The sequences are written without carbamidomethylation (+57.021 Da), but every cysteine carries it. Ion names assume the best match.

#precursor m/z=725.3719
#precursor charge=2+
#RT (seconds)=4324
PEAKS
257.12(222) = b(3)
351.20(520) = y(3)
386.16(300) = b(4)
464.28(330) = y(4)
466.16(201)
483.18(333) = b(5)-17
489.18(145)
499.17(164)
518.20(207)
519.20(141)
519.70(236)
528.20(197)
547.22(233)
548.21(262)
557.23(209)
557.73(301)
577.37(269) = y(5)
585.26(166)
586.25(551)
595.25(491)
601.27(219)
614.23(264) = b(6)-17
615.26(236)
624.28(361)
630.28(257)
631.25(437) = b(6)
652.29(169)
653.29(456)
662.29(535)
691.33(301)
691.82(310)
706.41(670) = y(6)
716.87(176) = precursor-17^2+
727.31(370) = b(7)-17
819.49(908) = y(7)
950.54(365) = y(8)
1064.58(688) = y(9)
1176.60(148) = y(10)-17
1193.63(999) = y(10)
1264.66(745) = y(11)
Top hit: NAAENMLEILGFK [99%]
Formula: C64H104N16O20S; Calculated mass: 1448.7334 Da; Precursor mass error: -2.8 ppm; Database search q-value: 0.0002; From protein: Double-stranded RNA-binding protein Staufen homolog 1 (STAU1, O95793); Position in protein: 343-355; Taxon: Homo sapiens; Precursor neutral mass: 1448.729 Da

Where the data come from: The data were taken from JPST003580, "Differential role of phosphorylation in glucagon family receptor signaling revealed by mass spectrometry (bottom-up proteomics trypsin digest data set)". The sample derives from Homo sapiens. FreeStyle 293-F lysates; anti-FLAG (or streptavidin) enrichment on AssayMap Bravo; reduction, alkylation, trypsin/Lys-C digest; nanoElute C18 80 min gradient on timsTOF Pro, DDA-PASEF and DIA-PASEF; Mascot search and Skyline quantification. Sample details: strain: FreeStyle 293-F; material: cells; treatment: biotinylated GCGR agonist; dose: 1 µM; time: 10 min. Digestion was done with trypsin.